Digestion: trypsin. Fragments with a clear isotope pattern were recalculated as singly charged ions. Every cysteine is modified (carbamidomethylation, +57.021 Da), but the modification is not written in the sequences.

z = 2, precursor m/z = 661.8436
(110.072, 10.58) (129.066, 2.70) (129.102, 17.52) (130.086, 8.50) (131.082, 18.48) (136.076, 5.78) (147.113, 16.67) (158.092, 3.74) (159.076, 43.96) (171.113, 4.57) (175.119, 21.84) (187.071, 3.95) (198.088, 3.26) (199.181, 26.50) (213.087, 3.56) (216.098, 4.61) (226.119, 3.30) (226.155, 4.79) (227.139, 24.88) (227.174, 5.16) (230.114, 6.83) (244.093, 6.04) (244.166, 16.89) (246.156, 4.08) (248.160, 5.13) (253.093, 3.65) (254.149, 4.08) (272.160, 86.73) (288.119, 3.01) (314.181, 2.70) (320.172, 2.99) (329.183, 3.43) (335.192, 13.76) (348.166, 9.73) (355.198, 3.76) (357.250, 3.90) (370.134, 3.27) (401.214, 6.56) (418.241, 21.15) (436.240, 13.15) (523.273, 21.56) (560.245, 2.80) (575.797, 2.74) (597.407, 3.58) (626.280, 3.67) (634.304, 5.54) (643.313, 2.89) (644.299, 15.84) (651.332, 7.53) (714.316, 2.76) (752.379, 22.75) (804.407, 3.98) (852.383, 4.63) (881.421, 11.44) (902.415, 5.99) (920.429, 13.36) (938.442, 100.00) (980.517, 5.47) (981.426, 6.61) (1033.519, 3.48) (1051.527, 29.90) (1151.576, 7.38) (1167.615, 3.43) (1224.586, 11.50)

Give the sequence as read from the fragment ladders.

The 2+ precursor ion, m/z 661.8436, has neutral mass 1321.673 Da.

y series, read from the C-terminus, starting from water plus a proton (19.018):
y1 147.113: +128.095 = K
y2 248.160: +101.047 = T
y3 335.192: +87.032 = S
y4 436.240: +101.048 = T
y5 523.273: +87.033 = S
y6 651.332: +128.059 = Q
y7 752.379: +101.047 = T
y8 881.421: +129.042 = E
y9 938.442: +57.021 = G
y10 1051.527: +113.085 = L/I
Difference between MH+ and the last y ion: 271.15 = residues not identified by this step

b-ion series, N-terminus onward, starting at 1.007 (a proton):
b2 159.076: +158.069 = a gap that could be A + S, or G + T
b3 272.160: +113.084 = L/I

Combined: (158.069 Da)LLGETQSTSTK. These steps give only the mass of each gap. I and L are not distinguished.

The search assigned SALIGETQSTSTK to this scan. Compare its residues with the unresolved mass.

158.069 = SA (calculated 158.069)
Its calculated mass is 1321.673 Da, and the precursor gives 1321.673.

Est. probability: 0.99
Assigned peaks:
147.113 y1
248.160 y2
335.192 y3
436.240 y4
523.273 y5
651.332 y6
752.379 y7
881.421 y8
938.442 y9
1051.527 y10
159.076 b2
272.160 b3
129.102 y1-H2O
130.086 y1-NH3
634.304 y6-NH3
920.429 y9-H2O
1033.519 y10-H2O
254.149 b3-H2O
131.082 a2
244.166 a3
171.113 int IG
187.071 int GE
198.088 int QS-H2O
199.181 int LI-CO
216.098 int QS
227.174 int LI
230.114 int TQ
288.119 int GET